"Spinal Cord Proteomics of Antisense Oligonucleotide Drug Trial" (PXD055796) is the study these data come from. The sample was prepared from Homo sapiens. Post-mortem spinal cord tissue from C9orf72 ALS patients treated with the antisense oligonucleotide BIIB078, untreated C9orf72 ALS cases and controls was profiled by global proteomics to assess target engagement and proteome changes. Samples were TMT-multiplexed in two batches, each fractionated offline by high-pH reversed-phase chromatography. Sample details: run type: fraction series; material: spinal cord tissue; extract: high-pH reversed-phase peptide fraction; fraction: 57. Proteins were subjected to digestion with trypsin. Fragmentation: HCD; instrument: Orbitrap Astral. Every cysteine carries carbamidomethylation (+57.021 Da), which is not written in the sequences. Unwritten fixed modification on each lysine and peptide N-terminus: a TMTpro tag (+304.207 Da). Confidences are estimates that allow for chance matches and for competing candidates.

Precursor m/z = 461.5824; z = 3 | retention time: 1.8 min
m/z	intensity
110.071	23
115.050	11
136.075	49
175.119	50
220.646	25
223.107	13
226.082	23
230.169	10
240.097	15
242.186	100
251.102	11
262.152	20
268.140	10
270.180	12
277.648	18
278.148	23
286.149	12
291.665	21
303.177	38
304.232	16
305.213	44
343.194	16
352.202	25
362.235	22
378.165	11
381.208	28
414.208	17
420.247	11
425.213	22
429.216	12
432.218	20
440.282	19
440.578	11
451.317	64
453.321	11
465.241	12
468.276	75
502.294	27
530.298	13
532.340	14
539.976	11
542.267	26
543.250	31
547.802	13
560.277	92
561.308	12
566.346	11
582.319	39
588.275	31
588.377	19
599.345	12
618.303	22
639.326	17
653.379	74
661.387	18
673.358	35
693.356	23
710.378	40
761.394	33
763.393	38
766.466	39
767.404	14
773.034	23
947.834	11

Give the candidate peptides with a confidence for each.
YNQLQEQR - very high, 99%

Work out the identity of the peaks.
175.119 = y1, 303.177 = y2, 432.218 = y3, 560.277 = y4, 673.358 = y5, 468.276 = b1, 582.319 = b2, 710.378 = b3, 286.149 = y2-NH3, 414.208 = y3-H2O, 542.267 = y4-H2O, 543.250 = y4-NH3, 693.356 = b3-NH3, 440.282 = a1, 136.075 = immonium Y, 305.213 = intact tag

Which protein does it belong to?
Hamartin (TSC1, Q92574), residues 761 to 768.

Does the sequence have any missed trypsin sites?
There are none.